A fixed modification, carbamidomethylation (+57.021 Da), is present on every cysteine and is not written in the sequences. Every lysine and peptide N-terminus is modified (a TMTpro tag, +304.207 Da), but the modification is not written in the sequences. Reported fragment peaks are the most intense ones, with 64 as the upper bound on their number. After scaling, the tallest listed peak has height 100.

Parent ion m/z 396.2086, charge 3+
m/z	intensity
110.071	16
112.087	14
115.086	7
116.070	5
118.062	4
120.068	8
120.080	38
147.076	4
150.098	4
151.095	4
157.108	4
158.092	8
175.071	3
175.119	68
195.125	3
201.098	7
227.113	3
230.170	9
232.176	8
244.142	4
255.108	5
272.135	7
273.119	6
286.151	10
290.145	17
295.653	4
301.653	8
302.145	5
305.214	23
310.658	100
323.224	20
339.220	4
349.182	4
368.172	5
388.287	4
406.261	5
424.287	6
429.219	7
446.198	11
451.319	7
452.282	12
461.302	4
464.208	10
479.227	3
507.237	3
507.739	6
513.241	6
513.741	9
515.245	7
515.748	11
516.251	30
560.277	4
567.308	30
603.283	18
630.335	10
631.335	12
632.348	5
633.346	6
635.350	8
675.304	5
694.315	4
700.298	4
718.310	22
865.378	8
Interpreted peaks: 175.119 (y1) | 290.145 (y2) | 310.658 (y5^2+) | 368.172 (y6^2+) | 452.282 (b1) | 567.308 (b2) | 157.108 (y1-H2O) | 158.092 (y1-NH3) | 272.135 (y2-H2O) | 273.119 (y2-NH3) | 429.219 (y3-NH3) | 516.251 (y4-NH3) | 603.283 (y5-NH3) | 301.653 (y5-H2O^2+) | 302.145 (y5-NH3^2+) | 718.310 (y6-NH3) | 424.287 (a1) | 147.076 (int. SS-CO) | 175.071 (int. SS) | 244.142 (int. SR) | 446.198 (int. DSSR) | 112.087 (imm(R-NH3)) | 120.080 (imm(F)) | 305.214 (intact tag)
Rank 1: FDSSRDR
Confidence: 95%
Elemental formula: C43[13C]7H80N14[15N]2O17 | Calculated monoisotopic mass: 1185.6063 Da | Cleavages seen: 4 of 6 | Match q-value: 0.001 | Measured neutral mass: 1185.604 Da | Stretches of unproven order: S3-R5

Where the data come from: The sample derives from Homo sapiens. enzyme=trypsin. Instrument: Orbitrap Exploris 480; fragmentation: HCD.